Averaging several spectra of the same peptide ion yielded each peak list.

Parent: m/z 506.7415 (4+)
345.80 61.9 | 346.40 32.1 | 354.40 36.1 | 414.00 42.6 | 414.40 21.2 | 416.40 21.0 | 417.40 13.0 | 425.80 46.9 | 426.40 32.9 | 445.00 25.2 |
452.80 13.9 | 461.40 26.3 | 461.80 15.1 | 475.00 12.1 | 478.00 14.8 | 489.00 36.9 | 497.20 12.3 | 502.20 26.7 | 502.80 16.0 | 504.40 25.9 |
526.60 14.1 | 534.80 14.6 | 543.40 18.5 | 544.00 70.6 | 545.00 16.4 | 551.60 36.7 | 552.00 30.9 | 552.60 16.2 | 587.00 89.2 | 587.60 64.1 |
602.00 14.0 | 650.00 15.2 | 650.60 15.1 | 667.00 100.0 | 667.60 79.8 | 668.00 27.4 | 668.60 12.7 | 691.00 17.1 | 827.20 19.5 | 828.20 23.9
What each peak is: 667.00 (y11++) | 587.00 (y10++) | 544.00 (b4+) | 414.00 (y7++) | 489.00 (y4+) | 551.60 (y9++) | 502.20 (precursor-H2O++++) | 461.40 (b7++) | 827.20 (y7+) | 691.00 (b5+) | 545.00 (b4+ iso1) | 478.00 (y8++) | 602.00 (y5+)
Putative peptide: HYNEFC(cam)AFQPQIQSVR (99%)
Elemental formula: C90H130N26O26S
Intensity explained: 42%
Bond coverage: 8 of 15
Residues whose order the peaks leave open: H1-E4, P10-Q11, Q13-R16

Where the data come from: The sample was taken from Danio rerio. The fragmentation method was CID. Expect fragment mass errors of up to 0.5 m/z.